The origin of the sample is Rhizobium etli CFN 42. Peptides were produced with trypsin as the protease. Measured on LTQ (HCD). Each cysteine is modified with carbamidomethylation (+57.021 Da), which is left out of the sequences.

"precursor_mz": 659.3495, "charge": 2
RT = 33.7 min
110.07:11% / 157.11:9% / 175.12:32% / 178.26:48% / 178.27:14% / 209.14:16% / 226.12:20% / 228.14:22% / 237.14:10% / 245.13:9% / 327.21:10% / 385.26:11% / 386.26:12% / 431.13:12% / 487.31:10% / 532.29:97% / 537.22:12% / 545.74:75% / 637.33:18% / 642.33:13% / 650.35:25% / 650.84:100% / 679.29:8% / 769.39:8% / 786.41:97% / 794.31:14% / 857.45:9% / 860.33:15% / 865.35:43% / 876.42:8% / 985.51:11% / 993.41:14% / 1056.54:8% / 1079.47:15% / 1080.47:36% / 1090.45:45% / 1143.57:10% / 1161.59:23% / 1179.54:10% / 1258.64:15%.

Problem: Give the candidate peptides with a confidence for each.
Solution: RATISAADAQASR
Est. probability: 0.99
Runners-up: nothing close

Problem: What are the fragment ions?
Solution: y1-H2O (157.11), y1 (175.12), y2-NH3 (245.13), y5 (532.29), prec-H2O^2+ (650.35), prec-NH3^2+ (650.84), b8-NH3 (769.39), b8 (786.41), b9 (857.45), y9 (876.42), b10 (985.51), b11 (1056.54), b12 (1143.57), y12 (1161.59)